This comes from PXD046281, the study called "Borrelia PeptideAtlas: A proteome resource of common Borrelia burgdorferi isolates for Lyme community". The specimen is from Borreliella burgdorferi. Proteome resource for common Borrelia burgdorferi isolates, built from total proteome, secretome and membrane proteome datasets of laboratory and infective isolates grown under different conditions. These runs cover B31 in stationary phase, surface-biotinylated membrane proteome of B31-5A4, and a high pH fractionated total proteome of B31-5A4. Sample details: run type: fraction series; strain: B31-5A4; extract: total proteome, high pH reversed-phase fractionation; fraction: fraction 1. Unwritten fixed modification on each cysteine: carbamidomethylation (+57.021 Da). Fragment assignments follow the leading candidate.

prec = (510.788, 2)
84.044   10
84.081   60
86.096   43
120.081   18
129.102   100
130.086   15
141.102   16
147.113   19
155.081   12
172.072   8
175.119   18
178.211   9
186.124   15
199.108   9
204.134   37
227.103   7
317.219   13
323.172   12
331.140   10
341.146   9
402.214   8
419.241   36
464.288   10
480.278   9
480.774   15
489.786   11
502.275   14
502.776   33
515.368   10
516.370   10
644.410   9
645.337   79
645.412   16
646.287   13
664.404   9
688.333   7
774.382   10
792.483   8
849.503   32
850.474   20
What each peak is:
y(1)-H2O+	129.102
immonium K-NH3	84.081
immonium L/I	86.096
y(2)+	204.134
y(8)+	850.474
y(1)+	147.113
immonium F	120.081
y(1)-NH3+	130.086
y(2)-H2O+	186.124
p-NH3++	502.275
y(3)+	317.219
y(4)+	464.288
immonium E-H2O	84.044
y(6)+	664.404
Best hit: [Acetyl]-KGESIFIGK (high, 90%)
Calculated monoisotopic mass: 1019.5651 Da; Bond coverage: 6 of 8